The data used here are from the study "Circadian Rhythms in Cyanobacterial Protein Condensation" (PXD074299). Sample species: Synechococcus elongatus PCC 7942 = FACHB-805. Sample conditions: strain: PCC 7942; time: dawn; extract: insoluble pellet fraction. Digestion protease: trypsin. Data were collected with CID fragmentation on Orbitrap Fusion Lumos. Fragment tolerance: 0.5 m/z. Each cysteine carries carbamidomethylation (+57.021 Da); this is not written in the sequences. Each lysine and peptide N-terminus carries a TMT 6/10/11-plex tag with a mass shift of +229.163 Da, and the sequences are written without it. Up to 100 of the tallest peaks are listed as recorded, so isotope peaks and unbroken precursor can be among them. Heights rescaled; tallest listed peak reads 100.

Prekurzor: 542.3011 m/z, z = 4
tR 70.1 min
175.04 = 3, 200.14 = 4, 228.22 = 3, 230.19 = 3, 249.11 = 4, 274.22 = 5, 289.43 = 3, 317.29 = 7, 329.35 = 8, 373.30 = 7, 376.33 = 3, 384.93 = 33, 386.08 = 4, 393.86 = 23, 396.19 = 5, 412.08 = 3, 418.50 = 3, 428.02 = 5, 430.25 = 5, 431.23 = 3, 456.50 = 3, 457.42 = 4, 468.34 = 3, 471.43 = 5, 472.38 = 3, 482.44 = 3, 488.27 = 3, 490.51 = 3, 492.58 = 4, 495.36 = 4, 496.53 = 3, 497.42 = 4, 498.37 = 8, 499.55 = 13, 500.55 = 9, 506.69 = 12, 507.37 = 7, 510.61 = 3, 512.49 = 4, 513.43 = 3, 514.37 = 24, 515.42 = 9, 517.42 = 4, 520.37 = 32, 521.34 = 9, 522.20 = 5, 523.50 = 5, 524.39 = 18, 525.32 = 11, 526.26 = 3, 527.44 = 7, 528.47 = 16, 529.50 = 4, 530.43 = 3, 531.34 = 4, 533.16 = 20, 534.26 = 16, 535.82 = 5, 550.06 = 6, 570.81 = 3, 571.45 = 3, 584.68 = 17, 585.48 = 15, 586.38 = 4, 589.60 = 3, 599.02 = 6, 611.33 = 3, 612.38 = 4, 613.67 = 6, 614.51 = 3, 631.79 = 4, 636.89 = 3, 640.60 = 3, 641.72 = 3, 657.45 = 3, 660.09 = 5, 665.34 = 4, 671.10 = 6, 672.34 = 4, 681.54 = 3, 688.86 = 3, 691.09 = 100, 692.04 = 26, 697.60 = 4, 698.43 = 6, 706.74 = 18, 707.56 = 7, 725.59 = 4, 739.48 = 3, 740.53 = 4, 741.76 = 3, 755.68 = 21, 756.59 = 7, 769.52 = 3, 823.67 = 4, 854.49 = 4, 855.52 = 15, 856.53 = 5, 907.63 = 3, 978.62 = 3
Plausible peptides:
- RLLEEQGLPDEHFVVR [99%]
Formula: C94[13C]4H157N26[15N]O28
Mass error: -2.0 ppm
Explained intensity: 31%
Bond coverage: 7 of 15
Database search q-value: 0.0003
Measured neutral mass: 2165.175 Da
Order taken from the database: R1-L3, E4-G7, L8-D10, V15-R16
What each peak is: 274.22 y2, 373.30 y3, 520.37 y4, 657.45 y5, 329.35 y5 2+, 393.86 y6 2+, 612.38 b3, 528.47 b7 2+, 691.09 b10 2+, 755.68 b11 2+, 499.55 b2 or y8 2+, 521.34 y4 M+1